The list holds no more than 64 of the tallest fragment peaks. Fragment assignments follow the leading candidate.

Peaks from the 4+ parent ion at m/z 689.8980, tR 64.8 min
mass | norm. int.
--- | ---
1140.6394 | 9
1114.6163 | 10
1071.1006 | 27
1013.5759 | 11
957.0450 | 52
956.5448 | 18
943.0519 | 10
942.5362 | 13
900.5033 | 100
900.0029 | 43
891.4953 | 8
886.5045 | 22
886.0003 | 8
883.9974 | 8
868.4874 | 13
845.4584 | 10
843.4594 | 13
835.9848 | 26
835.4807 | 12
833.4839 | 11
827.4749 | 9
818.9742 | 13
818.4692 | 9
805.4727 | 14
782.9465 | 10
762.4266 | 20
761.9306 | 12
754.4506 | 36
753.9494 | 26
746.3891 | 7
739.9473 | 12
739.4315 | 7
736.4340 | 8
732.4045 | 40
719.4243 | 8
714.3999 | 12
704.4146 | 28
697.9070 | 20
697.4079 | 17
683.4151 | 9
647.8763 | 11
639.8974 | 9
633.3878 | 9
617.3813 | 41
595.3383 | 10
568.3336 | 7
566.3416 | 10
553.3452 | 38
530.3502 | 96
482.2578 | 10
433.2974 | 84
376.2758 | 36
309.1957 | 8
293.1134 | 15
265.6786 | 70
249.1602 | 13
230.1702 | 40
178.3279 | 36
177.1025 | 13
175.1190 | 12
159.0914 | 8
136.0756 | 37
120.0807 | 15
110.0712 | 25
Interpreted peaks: y3 = 530.3502, y2 = 433.2974, y3++ = 265.6786, b11++ = 900.0029, y4 = 617.3813, y5 = 732.4045, intact tag = 230.1702, imm Y = 136.0756, y1 = 376.2758, b9++ iso1 = 754.4506, b8++ = 704.4146, b9++ = 753.9494, b12++ = 956.5448, int. YE = 293.1134, a2 = 249.1602, y5-H2O = 714.3999, b10++ = 835.4807, y16+++ = 827.4749, b7++ = 639.8974, b11-NH3++ = 891.4953, y4++ = 309.1957
Suggested sequence: LYEGK[TMT6plex]TK[TMT6plex]EVYELLDSPGK[TMT6plex]
How sure: 0.99
Modifications: a TMT 6/10/11-plex tag on K5, a TMT 6/10/11-plex tag on K7 and a TMT 6/10/11-plex tag on K18
Theoretical neutral mass: 2755.5616 Da
Bond coverage: 12 of 17
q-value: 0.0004

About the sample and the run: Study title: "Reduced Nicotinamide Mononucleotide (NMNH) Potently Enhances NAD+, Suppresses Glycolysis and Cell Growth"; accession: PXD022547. Species sampled: Homo sapiens. Conditions of this sample: material: cultured cells. Proteins were digested with trypsin. Instrument: Orbitrap Fusion Lumos (fragmentation by HCD).